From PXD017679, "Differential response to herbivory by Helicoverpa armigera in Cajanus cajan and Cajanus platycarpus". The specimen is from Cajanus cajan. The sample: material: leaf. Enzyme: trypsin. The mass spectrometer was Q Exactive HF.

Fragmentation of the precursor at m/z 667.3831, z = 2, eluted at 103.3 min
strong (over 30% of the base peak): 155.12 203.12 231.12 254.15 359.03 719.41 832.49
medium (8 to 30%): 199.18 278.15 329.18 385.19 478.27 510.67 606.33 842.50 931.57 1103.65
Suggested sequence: VMATVIIQSIMK
Confidence: 99%
Mods: none | Formula: C59H108N14O16S2 | Calculated mass: 1332.7509 Da | Matched intensity: 66% | Backbone bonds with an ion: 7 of 11 | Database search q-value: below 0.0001 | From protein: Vacuolar protein sorting-associated protein 35 (KK1_012910, A0A151THW0) | Observed mass: 1332.752 Da
Peak assignments:
| m/z | ion |
|---|---|
| 278.15 | y2 +MK |
| 478.27 | y4 +SI |
| 606.33 | y5 +Q |
| 719.41 | y6 +I |
| 832.49 | y7 +I |
| 931.57 | y8 +V |
| 1103.65 | y10 +AT |
| 231.12 | b2 +VM |
| 385.19 | b4-H2O |
| 203.12 | a2 |
| 329.18 | int(IQS) |